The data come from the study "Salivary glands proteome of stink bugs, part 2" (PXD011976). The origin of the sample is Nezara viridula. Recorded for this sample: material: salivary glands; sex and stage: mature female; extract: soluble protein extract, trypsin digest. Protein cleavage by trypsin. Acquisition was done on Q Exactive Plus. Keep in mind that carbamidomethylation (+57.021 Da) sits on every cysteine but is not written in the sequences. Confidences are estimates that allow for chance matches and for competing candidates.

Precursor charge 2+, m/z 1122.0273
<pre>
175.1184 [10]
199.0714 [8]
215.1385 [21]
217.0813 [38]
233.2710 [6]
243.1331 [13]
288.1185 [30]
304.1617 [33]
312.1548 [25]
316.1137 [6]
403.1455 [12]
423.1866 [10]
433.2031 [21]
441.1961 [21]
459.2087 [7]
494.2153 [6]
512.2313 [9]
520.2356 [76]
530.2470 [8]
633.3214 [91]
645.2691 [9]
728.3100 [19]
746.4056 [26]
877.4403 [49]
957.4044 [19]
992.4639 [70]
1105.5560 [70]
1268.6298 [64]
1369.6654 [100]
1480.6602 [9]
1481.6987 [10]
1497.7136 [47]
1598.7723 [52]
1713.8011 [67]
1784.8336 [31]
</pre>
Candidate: ELSEADTQTYLDMILSEER
Reliability: secure, 99%
Calculated mass: 2242.0311 Da
Precursor mass error: +4.0 ppm
Intensity explained: 96%
Backbone bonds with an ion: 16 of 18
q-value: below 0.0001
Protein match: Proteasome subunit alpha type (NEZAVI_LOCUS12332, A0A9P0HLQ6)
Position in protein: 224-242
Organism: Nezara viridula
Precursor neutral mass: 2242.040 Da
Annotated peaks: y1 175.12, internal SE-H2O 199.07, a2 215.14, internal SE 217.08, b2 243.13, internal SEA 288.12, y2 304.16, b3-H2O 312.15, internal EAD 316.11, internal SEAD 403.15, y3 433.20, b4-H2O 441.20, b4 459.21, b5-H2O 512.23, y4 520.24, b5 530.25, y5 633.32, b6 645.27, b7-H2O 728.31, y6 746.41, y7 877.44, b9-H2O 957.40, y8 992.46, y9 1105.56, y10 1268.63, y11 1369.67, y12 1497.71, y13 1598.77, y14 1713.80, y15 1784.83